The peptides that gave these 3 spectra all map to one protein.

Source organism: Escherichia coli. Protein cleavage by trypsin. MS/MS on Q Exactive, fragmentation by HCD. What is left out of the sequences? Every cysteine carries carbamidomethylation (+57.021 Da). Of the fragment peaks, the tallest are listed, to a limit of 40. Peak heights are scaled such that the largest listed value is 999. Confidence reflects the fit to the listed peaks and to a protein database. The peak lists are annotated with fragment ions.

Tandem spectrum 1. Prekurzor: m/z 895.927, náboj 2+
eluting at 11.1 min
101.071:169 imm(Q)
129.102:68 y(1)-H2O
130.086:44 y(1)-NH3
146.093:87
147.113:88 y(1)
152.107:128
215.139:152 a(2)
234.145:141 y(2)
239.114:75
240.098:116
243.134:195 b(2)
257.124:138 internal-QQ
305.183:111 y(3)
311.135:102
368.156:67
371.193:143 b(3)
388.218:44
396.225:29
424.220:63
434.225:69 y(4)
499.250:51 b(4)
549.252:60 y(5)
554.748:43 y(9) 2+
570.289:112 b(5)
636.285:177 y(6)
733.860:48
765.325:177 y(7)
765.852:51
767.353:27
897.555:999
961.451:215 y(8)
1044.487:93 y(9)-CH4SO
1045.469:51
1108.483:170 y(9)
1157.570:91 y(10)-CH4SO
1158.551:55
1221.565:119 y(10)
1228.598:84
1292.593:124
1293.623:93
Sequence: LEQQALM[Oxidation]K[Crotonyl]ESDEASK [near certain]

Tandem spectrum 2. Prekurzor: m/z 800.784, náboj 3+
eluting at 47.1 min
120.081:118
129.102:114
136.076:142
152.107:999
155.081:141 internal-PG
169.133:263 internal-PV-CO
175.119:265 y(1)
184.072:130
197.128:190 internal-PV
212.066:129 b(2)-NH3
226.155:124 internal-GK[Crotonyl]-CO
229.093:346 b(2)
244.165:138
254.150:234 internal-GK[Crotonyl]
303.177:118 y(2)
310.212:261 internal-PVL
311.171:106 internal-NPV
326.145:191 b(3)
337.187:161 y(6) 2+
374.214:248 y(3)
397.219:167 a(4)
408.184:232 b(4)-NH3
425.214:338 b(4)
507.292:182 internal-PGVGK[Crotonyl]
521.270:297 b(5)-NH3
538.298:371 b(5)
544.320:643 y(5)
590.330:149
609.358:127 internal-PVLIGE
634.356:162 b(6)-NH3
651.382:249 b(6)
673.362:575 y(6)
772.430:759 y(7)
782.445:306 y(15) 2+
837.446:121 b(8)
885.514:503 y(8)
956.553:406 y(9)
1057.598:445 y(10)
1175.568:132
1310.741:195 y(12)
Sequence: NNPVLIGEPGVGK[Crotonyl]TAIVEGLAQR [near certain]

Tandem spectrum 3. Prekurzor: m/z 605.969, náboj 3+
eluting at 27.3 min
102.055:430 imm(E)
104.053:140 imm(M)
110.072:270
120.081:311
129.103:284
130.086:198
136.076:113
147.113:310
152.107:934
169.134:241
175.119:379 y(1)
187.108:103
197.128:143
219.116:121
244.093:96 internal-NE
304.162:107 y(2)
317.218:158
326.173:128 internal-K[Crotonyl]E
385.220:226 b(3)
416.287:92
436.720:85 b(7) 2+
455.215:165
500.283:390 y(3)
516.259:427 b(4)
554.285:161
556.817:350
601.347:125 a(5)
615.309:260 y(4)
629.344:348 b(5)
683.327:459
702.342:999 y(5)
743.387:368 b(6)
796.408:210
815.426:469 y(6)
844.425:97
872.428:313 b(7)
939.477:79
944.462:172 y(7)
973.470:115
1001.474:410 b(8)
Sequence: RLDMLNEELSDK[Crotonyl]ER [near certain]

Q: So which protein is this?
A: Chaperone protein ClpB (clpB, P63285).

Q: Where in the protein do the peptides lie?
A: NNPVLIGEPGVGKTAIVEGLAQR (200-222), LEQQALMKESDEASK (424-438), RLDMLNEELSDKER (440-453).

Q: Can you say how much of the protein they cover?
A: Sequence coverage: 52/857 residues, 6%.